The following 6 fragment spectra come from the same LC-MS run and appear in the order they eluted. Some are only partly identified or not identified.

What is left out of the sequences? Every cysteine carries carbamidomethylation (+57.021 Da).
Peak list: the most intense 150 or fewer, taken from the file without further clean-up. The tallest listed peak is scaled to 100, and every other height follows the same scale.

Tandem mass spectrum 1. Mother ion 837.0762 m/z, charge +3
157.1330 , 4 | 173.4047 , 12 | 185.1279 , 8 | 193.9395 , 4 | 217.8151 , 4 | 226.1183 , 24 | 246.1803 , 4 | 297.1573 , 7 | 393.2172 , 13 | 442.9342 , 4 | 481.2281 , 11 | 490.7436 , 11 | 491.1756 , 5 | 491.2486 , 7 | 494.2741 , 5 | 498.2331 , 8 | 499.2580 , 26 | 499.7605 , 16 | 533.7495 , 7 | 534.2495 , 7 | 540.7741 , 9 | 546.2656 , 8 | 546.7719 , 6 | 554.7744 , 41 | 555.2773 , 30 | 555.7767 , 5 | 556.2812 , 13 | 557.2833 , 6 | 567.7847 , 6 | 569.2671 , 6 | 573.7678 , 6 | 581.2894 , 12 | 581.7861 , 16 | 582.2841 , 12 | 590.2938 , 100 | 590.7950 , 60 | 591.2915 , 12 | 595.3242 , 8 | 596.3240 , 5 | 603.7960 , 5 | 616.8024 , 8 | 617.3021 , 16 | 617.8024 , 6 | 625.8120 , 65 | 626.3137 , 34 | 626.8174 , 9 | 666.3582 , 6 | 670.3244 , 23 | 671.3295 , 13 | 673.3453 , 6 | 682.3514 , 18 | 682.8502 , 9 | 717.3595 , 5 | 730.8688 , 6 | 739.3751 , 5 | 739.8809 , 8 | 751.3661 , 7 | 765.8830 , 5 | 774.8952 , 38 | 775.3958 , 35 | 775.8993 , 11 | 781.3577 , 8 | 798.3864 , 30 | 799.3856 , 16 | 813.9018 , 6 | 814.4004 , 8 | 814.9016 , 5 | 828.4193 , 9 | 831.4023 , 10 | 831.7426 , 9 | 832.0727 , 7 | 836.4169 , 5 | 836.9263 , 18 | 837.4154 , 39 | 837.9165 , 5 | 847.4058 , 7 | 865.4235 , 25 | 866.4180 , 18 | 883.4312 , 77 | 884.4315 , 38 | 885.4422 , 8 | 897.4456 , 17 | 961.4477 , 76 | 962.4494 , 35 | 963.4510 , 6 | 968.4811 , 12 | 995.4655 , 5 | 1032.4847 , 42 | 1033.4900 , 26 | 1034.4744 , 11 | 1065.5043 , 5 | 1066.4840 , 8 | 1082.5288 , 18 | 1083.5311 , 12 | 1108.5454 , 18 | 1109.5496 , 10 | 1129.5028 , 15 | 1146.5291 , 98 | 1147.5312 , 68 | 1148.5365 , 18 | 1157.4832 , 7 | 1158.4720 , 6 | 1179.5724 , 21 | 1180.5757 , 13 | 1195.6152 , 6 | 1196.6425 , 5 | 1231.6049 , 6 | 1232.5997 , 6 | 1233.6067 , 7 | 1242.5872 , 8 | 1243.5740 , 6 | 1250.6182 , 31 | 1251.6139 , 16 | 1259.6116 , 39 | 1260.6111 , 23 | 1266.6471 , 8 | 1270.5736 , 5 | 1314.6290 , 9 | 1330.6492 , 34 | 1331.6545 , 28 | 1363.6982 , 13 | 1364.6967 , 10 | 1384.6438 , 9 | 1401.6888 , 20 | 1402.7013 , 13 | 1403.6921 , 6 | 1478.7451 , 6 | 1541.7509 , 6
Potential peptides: no confident match

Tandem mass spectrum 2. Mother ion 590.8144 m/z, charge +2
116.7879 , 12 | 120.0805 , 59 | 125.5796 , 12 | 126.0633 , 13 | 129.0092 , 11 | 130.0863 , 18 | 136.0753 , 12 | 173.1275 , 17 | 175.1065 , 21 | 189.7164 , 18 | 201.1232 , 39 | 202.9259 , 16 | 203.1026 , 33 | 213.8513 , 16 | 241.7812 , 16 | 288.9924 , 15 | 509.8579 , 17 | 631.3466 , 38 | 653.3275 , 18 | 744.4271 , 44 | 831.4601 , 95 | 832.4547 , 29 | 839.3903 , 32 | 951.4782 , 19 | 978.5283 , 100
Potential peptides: not identified

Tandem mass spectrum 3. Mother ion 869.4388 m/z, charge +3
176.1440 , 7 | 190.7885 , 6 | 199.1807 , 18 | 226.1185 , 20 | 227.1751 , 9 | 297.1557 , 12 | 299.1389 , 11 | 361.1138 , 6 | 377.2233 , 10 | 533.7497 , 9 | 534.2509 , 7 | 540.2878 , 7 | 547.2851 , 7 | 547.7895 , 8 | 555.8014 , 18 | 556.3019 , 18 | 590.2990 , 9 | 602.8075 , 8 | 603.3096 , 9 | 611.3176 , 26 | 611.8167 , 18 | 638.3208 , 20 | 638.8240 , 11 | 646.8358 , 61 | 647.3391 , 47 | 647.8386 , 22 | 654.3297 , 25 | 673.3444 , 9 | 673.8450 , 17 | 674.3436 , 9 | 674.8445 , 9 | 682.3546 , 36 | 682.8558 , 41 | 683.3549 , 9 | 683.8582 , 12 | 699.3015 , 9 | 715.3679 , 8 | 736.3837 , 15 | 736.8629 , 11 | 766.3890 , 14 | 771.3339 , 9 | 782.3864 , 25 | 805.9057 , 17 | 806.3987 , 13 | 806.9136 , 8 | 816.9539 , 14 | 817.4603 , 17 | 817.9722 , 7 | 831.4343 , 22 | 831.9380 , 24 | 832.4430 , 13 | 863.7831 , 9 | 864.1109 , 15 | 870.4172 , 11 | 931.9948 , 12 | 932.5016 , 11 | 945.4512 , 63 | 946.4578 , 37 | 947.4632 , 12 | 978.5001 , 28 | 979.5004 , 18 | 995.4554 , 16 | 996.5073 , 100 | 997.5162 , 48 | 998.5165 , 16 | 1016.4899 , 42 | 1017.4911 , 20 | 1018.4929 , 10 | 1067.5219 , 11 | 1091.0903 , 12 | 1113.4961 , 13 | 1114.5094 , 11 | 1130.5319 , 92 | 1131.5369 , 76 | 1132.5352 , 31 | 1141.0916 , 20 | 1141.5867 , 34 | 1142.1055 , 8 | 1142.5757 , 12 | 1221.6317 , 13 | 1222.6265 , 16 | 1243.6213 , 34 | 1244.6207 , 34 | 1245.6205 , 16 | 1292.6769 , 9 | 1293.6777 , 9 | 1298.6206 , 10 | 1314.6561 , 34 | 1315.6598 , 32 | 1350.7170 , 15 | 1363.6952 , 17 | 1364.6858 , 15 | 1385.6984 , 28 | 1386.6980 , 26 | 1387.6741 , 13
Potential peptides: not identified

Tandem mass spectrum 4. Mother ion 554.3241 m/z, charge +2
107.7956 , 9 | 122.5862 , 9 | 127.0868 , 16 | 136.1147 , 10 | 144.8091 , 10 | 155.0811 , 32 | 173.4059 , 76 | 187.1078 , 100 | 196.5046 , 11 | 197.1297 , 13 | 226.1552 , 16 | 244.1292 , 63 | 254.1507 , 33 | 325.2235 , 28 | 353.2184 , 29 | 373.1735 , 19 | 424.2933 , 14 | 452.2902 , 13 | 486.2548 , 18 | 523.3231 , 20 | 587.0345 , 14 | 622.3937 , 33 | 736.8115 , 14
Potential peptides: unknown

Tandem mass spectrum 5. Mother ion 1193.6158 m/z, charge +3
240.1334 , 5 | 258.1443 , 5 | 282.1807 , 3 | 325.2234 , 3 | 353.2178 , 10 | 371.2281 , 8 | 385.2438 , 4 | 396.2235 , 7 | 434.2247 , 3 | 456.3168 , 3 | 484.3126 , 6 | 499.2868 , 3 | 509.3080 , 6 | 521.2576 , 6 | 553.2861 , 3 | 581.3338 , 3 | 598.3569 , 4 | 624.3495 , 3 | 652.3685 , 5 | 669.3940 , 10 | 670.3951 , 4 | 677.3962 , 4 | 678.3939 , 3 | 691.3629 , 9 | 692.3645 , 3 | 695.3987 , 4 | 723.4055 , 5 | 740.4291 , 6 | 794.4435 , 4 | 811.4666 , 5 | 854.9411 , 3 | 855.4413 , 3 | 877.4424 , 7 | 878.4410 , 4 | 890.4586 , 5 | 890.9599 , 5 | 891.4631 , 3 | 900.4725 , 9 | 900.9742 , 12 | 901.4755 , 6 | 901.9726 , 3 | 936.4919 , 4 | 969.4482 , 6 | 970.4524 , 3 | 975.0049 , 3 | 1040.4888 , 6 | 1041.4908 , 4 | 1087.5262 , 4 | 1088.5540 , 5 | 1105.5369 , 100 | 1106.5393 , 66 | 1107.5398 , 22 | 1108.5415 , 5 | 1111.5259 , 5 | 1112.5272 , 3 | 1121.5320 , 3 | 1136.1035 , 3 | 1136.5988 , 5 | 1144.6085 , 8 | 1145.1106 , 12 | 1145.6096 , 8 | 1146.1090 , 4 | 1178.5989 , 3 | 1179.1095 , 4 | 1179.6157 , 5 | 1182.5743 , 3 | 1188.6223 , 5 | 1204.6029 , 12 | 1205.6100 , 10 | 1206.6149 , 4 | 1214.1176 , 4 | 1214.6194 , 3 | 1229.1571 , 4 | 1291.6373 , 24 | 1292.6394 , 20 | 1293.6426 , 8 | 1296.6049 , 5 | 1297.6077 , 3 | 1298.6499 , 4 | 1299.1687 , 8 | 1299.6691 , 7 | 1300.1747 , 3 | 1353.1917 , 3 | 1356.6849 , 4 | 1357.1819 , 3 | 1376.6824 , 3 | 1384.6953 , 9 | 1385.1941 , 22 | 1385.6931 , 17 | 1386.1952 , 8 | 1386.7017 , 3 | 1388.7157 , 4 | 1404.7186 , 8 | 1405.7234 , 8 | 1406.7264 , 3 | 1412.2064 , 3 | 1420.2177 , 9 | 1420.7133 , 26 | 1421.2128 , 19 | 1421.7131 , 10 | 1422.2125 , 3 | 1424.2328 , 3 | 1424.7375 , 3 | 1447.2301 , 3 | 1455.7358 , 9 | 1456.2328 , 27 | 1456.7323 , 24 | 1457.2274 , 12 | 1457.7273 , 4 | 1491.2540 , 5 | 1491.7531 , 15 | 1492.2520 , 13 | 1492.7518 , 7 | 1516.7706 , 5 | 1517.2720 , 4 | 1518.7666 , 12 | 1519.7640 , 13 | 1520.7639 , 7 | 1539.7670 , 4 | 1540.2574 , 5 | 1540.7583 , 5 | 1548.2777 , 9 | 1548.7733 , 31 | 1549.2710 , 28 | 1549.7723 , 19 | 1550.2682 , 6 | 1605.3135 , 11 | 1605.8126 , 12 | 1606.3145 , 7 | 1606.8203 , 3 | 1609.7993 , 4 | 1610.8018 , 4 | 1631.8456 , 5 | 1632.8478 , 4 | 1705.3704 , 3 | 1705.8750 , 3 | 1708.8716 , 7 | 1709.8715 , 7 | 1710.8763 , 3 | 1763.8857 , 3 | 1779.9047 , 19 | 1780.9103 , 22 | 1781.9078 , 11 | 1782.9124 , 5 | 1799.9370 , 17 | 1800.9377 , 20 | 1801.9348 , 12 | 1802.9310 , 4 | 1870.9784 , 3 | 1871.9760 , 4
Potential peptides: unidentified
A peptide near this m/z would explain some peaks: AVSLLNAAAGNGIAHTMVAPALNLSVPM[Oxidation]WGLSGTEK, 3+, precursor 1193.29. Ions: b3 258.1443, b4 371.2281, y4 434.2247, b5 484.3126, y5 521.2576, b6 598.3569, b7 669.3940, y7 691.3629, b8 740.4291, b9 811.4666, y8 877.4424, y10 1121.5320, y13 1420.7133

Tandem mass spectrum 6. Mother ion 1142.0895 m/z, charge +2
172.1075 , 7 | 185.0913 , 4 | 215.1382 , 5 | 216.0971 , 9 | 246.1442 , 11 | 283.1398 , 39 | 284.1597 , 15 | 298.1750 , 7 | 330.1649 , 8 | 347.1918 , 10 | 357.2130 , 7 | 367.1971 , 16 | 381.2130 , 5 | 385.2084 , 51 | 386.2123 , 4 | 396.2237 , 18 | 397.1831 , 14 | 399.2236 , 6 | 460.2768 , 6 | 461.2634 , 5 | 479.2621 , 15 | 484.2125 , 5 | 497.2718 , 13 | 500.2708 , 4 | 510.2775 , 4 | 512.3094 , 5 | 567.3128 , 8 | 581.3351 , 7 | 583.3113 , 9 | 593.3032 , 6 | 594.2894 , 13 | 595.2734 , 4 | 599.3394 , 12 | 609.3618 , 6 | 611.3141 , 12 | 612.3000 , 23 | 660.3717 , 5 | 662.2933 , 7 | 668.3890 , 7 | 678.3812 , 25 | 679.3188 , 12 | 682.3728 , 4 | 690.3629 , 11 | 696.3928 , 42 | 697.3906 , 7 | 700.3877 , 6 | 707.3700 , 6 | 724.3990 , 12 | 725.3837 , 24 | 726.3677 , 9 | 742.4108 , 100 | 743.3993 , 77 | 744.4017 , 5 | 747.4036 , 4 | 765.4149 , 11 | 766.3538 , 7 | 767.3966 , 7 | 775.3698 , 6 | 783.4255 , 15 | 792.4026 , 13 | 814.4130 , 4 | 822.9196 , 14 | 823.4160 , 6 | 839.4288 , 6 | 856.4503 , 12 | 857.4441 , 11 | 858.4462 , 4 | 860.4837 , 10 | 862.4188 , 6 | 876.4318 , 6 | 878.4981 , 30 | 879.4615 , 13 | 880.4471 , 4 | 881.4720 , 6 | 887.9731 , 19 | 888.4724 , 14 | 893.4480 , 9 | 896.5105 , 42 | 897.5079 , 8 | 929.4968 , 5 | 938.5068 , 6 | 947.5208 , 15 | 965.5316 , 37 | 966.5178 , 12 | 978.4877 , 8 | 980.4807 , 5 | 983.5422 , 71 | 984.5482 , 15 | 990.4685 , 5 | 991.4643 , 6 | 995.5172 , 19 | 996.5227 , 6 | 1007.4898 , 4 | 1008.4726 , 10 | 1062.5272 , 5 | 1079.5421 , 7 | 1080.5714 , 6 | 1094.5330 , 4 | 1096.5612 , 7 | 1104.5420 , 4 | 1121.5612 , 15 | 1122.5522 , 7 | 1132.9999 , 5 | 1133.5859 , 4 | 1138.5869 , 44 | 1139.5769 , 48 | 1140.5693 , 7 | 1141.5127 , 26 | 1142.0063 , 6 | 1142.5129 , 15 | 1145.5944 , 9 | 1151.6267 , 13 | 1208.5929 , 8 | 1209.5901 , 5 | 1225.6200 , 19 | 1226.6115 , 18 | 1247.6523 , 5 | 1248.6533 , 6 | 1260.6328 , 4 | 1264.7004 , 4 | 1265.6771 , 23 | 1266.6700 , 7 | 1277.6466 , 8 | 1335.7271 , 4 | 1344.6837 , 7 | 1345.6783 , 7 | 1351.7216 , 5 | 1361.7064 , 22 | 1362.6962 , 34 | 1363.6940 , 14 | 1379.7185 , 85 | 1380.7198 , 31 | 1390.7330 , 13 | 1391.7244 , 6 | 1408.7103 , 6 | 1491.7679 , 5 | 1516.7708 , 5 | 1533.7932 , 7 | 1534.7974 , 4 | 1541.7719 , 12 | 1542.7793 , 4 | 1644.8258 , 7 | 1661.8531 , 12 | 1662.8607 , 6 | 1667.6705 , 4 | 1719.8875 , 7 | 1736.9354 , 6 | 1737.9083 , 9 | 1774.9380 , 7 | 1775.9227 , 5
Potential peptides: no confident match

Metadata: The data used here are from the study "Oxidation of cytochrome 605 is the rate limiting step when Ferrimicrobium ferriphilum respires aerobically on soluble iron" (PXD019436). Derived from Ferrimicrobium acidiphilum DSM 19497. Sample details: strain: DSM 19497; material: cells. Digestion of the proteins employed trypsin. Acquisition: HCD on Orbitrap Fusion.